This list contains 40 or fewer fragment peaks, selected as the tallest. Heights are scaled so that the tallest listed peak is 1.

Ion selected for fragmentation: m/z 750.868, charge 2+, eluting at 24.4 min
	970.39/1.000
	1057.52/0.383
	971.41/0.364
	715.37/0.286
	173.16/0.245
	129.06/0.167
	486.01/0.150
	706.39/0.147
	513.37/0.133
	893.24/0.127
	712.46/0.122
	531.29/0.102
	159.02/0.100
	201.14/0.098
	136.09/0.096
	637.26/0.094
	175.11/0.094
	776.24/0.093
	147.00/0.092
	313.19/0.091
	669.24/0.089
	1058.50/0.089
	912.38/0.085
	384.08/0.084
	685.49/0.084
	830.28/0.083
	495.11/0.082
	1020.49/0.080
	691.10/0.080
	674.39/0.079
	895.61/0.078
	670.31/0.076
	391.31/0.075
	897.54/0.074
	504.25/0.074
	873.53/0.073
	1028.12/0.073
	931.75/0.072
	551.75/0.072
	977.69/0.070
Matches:
1. SLGDASPSAPESVGAR: 90%
Modified residues: none; Monoisotopic mass: 1499.7216 Da; Share of listed intensity explained: 54%; Bond coverage: 5 of 15; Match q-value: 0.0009; Order taken from the database: S1-L2, G3-A5, S8-A15
Fragment annotation: y10 970.39, y11 1057.52, y10 iso1 971.41, y7 or b8 715.37, a2 173.16, y10++ 486.01, b6-H2O 513.37, b6 531.29, b2 201.14, y1 175.11, y11 iso1 1058.50, y9 873.53

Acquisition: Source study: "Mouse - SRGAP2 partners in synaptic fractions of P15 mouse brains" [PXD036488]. The sample originates from Mus musculus. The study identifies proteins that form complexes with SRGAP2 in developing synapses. Recorded for this sample: strain: Swiss; material: brain synaptic membrane fraction; time: postnatal day 15; extract: co-immunoprecipitation, on-bead tryptic digest. Proteolytic enzyme: trypsin. Instrument: Orbitrap Fusion (fragmentation by HCD). Fragment masses are of low resolution, good to about 0.5 m/z.